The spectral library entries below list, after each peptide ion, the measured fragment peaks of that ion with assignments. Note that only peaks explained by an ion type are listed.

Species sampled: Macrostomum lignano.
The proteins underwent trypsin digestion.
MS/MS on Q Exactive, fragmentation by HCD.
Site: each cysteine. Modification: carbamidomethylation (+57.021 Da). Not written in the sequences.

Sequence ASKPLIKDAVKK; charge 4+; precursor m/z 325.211
[129.102]=100 <y1-H2O>
[130.086]=9 <y1-NH3>
[131.082]=3 <a2>
[147.113]=10 <y1>
[159.077]=2 <b2>
[257.198]=2 <y2-H2O>
[275.208]=6 <y2>
[344.722]=2 <y6^2>
[374.276]=2 <y3>
[401.262]=3 <y7^2>
[445.314]=3 <y4>
[506.332]=10 <y9^2>
[542.330]=2 <y5-H2O>
[560.341]=7 <y5>
[567.351]=2 <b11-H2O^2>
[688.436]=5 <y6>
[801.520]=5 <y7>
Estimated probability: 99%

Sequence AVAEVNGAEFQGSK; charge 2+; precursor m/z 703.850
[101.072]=7 <Q immonium>
[102.056]=11 <E immonium>
[120.081]=8 <F immonium>
[129.066]=5 <internal GA>
[129.102]=23 <y1-H2O>
[130.086]=6 <y1-NH3>
[143.118]=94 <a2>
[147.113]=12 <y1>
[171.113]=100 <b2>
[173.092]=25 <internal AE-CO>
[201.087]=71 <internal AE>
[201.124]=19 <internal EV-CO>
[214.119]=6 <internal VN>
[229.119]=5 <internal EV>
[234.145]=10 <y2>
[242.150]=50 <b3>
[243.109]=5 <internal NGA>
[258.110]=5 <internal GAE>
[291.166]=26 <y3>
[300.155]=32 <internal VAE>
[343.198]=18 <a4>
[371.193]=43 <b4>
[372.153]=7 <internal NGAE>
[401.214]=7 <y4-H2O>
[402.199]=12 <y4-NH3>
[419.225]=19 <y4>
[566.294]=33 <y5>
[677.330]=5 <y6-H2O>
[695.337]=22 <y6>
[766.374]=12 <y7>
[823.396]=43 <y8>
[920.412]=13 <y9-NH3>
[937.439]=65 <y9>
[1019.483]=8 <y10-NH3>
[1036.507]=34 <y10>
[1165.548]=12 <y11>
[1236.587]=18 <y12>
Estimated probability: 99%

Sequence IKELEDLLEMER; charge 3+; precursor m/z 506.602
[102.056]=17 <E immonium>
[158.093]=6 <y1-NH3>
[175.119]=48 <y1>
[242.187]=7 <b2>
[287.135]=9 <y2-NH3>
[304.162]=14 <y2>
[371.228]=8 <b3>
[435.202]=50 <y3>
[546.235]=18 <y4-H2O>
[564.245]=100 <y4>
[677.330]=42 <y5>
[710.373]=9 <b6-H2O>
[728.383]=29 <b6>
[841.468]=16 <b7>
Estimated probability: 99%